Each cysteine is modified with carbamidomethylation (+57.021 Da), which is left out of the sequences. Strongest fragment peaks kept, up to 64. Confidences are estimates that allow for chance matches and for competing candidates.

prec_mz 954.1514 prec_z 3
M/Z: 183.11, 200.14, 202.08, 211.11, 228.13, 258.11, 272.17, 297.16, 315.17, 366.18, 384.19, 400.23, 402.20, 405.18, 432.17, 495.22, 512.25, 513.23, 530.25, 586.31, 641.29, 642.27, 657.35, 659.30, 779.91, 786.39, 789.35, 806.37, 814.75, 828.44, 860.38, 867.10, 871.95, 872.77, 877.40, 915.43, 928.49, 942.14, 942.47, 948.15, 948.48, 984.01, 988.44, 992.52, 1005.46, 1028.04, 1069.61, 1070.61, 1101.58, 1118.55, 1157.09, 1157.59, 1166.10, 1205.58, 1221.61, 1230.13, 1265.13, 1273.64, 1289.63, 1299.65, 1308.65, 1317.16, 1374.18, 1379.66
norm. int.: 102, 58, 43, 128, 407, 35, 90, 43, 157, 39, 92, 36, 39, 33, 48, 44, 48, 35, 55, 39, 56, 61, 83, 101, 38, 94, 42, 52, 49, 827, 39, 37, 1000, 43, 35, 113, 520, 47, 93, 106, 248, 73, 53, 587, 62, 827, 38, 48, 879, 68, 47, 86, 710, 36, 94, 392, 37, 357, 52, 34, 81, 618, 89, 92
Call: LNSSQEFAQLSPRLGGFLEEAWQPR - 99%
Modifications: none
Monoisotopic mass: 2859.4304 Da
Backbone bonds with an ion: 19 of 24
Stretches of unproven order: R13-L14, G15-L18, P24-R25
Labelled peaks: a2 200.14, int NS 202.08, b2-NH3 211.11, b2 228.13, int QE 258.11, y2 272.17, b3-H2O 297.16, b3 315.17, b4-H2O 384.19, y3 400.23, b4 402.20, int QEF 405.18, int SSQE 432.17, b5-H2O 512.25, b5-NH3 513.23, b5 530.25, y4 586.31, b6-H2O 641.29, b6-NH3 642.27, y5 657.35, b6 659.30, y13++ 779.91, y6 786.39, b7-NH3 789.35, b7 806.37, y14++ 828.44, b8-NH3 860.38, y15++ 871.95, b8 877.40, y7 915.43, y16++ 928.49, precursor-H2O+++ 948.15, precursor-NH3+++ 948.48, y17-NH3++ 984.01, b9-NH3 988.44, y17++ 992.52, b9 1005.46, y18++ 1028.04, y19++ 1101.58, b10 1118.55, y20-H2O++ 1157.09, y20-H2O++ isotope 1157.59, y20++ 1166.10, b11 1205.58, y21-NH3++ 1221.61, y21++ 1230.13, y22-NH3++ 1265.13, y22++ 1273.64, y11 1289.63, y23-NH3++ 1308.65, y23++ 1317.16, y24++ 1374.18

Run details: Fragmentation method: HCD. Material: synthetic peptides.